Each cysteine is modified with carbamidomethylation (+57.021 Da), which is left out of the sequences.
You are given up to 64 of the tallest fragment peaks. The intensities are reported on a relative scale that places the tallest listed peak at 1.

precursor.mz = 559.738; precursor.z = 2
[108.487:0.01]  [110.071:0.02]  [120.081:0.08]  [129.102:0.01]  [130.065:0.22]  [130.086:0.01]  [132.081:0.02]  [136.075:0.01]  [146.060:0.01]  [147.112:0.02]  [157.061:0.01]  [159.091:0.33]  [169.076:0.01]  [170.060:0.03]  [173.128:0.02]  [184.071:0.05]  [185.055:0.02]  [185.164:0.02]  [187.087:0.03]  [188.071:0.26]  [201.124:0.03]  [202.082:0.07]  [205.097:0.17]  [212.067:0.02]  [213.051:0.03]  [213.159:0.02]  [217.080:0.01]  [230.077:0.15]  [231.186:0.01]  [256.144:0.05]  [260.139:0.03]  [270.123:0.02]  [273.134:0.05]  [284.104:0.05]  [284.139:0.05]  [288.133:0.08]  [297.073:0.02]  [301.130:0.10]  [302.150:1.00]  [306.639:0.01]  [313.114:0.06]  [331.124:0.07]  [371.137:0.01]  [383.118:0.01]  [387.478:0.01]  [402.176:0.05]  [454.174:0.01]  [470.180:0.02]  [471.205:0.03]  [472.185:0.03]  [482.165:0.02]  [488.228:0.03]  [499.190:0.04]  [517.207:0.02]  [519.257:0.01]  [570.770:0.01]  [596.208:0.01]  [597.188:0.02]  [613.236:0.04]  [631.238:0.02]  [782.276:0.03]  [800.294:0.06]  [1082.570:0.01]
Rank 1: NDTWNWPW
Posterior probability: 99%
Molecular formula: C54H63N13O14
Theoretical neutral mass: 1117.4617 Da
Matched intensity: 66%
Protein: ATP synthase F(0) complex subunit 8 (mt-atp8, Q9MIY6)
Position in protein: 47-54
Organism: Danio rerio
Order not fixed by the main ion series: N1-D2
Assignments:
[108.487:0.01] [unknown]  [110.071:0.02] [unknown]  [120.081:0.08] [unknown]  [129.102:0.01] [unknown]  [130.065:0.22] [unknown]  [130.086:0.01] [unknown]  [132.081:0.02] [unknown]  [136.075:0.01] [unknown]  [146.060:0.01] [unknown]  [147.112:0.02] [unknown]  [157.061:0.01] [unknown]  [159.091:0.33] [Imm-W]  [169.076:0.01] [unknown]  [170.060:0.03] [unknown]  [173.128:0.02] [unknown]  [184.071:0.05] [unknown]  [185.055:0.02] [unknown]  [185.164:0.02] [unknown]  [187.087:0.03] [y1-H2O]  [188.071:0.26] [unknown]  [201.124:0.03] [unknown]  [202.082:0.07] [a2]  [205.097:0.17] [y1]  [212.067:0.02] [b2-H2O]  [213.051:0.03] [b2-NH3]  [213.159:0.02] [unknown]  [217.080:0.01] [DT internal]  [230.077:0.15] [b2]  [231.186:0.01] [unknown]  [256.144:0.05] [unknown]  [260.139:0.03] [TW-CO internal]  [270.123:0.02] [TW-H2O internal]  [273.134:0.05] [WN-CO internal]  [284.104:0.05] [unknown]  [284.139:0.05] [y2-H2O]  [288.133:0.08] [TW internal]  [297.073:0.02] [unknown]  [301.130:0.10] [WN internal]  [302.150:1.00] [y2]  [306.639:0.01] [unknown]  [313.114:0.06] [b3-H2O]  [331.124:0.07] [b3]  [371.137:0.01] [unknown]  [383.118:0.01] [unknown]  [387.478:0.01] [unknown]  [402.176:0.05] [TWN internal]  [454.174:0.01] [unknown]  [470.180:0.02] [unknown]  [471.205:0.03] [unknown]  [472.185:0.03] [unknown]  [482.165:0.02] [unknown]  [488.228:0.03] [y3]  [499.190:0.04] [b4-H2O]  [517.207:0.02] [b4]  [519.257:0.01] [unknown]  [570.770:0.01] [unknown]  [596.208:0.01] [unknown]  [597.188:0.02] [unknown]  [613.236:0.04] [b5-H2O]  [631.238:0.02] [b5]  [782.276:0.03] [unknown]  [800.294:0.06] [b6-NH3]  [1082.570:0.01] [unknown]

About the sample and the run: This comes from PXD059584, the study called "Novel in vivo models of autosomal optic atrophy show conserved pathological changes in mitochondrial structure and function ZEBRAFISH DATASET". Sample origin: Danio rerio. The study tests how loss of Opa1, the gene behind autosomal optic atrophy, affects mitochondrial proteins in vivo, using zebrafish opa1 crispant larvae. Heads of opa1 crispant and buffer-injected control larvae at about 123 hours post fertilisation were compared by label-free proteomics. 25 larval heads lysed in LYSE buffer with beads and sonication; iST kit (PreOmics) digestion; C18 nano-LC (Ultimate 3000 RSLCnano) on Q Exactive, HCD; MaxQuant label-free quantification. The sample: material: larval heads. Enzyme used for proteolysis: trypsin. Instrument | Q Exactive. Fragments with a clear isotope pattern were recalculated as singly charged ions.